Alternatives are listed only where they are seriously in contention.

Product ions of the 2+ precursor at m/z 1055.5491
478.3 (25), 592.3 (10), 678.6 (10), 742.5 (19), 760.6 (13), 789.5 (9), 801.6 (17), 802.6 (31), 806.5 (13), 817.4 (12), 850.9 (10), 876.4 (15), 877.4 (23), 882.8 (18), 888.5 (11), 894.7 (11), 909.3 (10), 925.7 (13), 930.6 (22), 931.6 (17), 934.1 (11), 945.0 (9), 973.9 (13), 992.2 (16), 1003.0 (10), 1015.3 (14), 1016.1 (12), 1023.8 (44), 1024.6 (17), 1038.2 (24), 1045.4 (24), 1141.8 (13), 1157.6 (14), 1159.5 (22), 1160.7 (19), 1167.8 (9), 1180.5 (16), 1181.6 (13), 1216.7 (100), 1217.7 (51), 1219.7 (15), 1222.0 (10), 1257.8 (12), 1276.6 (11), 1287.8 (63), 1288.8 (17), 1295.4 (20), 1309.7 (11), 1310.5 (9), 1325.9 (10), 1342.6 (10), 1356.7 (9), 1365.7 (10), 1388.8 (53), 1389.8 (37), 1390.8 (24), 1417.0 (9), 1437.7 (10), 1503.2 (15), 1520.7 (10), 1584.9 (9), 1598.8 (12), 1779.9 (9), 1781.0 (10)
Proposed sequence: YLANM(ox)LTAGNDEPIIFALK
Conf.: confident, 99%
Molecular formula: C96H152N22O29S
Calculated mass: 2109.0816 Da
Error: +1.0 ppm
Intensity explained: 44%
Cleavages seen: 7 of 18
Measured neutral mass: 2109.084 Da
Marked peaks:
478.3 25 y(4)
592.3 10 b(5)-NH3
678.6 10 ?
742.5 19 ?
760.6 13 ?
789.5 9 ?
801.6 17 y(7)
802.6 31 ?
806.5 13 b(7)-NH3
817.4 12 ?
850.9 10 ?
876.4 15 b(8)-H2O
877.4 23 b(8)-NH3
882.8 18 ?
888.5 11 ?
894.7 11 ?
909.3 10 ?
925.7 13 ?
930.6 22 y(8)
931.6 17 ?
934.1 11 ?
945.0 9 ?
973.9 13 ?
992.2 16 ?
1003.0 10 ?
1015.3 14 ?
1016.1 12 ?
1023.8 44 ?
1024.6 17 ?
1038.2 24 ?
1045.4 24 ?
1141.8 13 ?
1157.6 14 ?
1159.5 22 ?
1160.7 19 ?
1167.8 9 ?
1180.5 16 b(11)
1181.6 13 b(11) isotope
1216.7 100 y(11)
1217.7 51 y(11) isotope
1219.7 15 ?
1222.0 10 ?
1257.8 12 ?
1276.6 11 ?
1287.8 63 y(12)
1288.8 17 y(12) isotope
1295.4 20 ?
1309.7 11 b(12)
1310.5 9 b(12) isotope
1325.9 10 ?
1342.6 10 ?
1356.7 9 ?
1365.7 10 ?
1388.8 53 y(13)
1389.8 37 y(13) isotope
1390.8 24 ?
1417.0 9 ?
1437.7 10 ?
1503.2 15 ?
1520.7 10 ?
1584.9 9 ?
1598.8 12 ?
1779.9 9 b(16)
1781.0 10 b(16) isotope

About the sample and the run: Species in the dataset: Bathymodiolus thermophilus and Bathymodiolus azoricus. Recorded for this sample: material: gill tissue. Proteolytic enzyme: trypsin. Fragment masses are of low resolution, good to about 0.5 m/z.